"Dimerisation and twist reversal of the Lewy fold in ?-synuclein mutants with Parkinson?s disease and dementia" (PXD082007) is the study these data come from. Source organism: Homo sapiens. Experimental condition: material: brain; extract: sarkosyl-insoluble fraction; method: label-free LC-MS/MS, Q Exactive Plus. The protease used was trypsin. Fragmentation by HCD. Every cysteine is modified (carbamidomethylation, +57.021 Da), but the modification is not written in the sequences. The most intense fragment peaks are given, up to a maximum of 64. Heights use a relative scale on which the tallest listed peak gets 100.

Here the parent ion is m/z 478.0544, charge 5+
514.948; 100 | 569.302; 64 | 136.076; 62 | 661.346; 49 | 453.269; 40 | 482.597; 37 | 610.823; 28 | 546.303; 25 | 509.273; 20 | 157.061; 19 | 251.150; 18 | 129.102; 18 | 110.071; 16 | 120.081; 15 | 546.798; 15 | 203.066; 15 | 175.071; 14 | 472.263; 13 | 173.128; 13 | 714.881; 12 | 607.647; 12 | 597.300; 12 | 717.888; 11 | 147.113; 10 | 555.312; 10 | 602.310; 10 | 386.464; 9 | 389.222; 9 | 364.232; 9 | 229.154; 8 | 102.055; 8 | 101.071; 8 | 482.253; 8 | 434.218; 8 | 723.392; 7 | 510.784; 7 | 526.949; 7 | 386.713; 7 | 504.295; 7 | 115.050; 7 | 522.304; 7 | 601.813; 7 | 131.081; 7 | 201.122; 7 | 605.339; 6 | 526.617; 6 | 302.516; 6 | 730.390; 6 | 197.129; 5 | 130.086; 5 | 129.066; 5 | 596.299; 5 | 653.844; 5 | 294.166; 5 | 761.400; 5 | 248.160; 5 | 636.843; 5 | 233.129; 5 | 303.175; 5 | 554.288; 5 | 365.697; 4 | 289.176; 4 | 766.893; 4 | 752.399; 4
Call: LHLGTTQNSLTEADFRELGRK (prob. 0.99)
Mass error: -1.9 ppm
Explained intensity: 36%
Bond coverage: 11 of 20
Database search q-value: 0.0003
Protein: Vacuolar protein sorting-associated protein 4B (VPS4B, O75351)
Position in protein: 312-332
Neutral mass: 2385.236 Da
Order not fixed by the main ion series: L1-H2, G4-T5, T6-N8, F15-R20
Fragment assignments:
mz,ion
661.346,y11++
453.269,y7++
610.823,y10++
546.303,y9++
251.150,b2
129.102,y1-H2O
110.071,immonium H
120.081,immonium F
717.888,y12++
147.113,y1
602.310,y10-NH3++
364.232,b3
102.055,immonium E
101.071,immonium Q
510.784,y8++
504.295,b5-H2O
522.304,b5
601.813,y10-H2O++
605.339,b6-H2O
302.516,y7+++
130.086,y1-NH3
761.400,y13++
303.175,b6-H2O++
752.399,y13-H2O++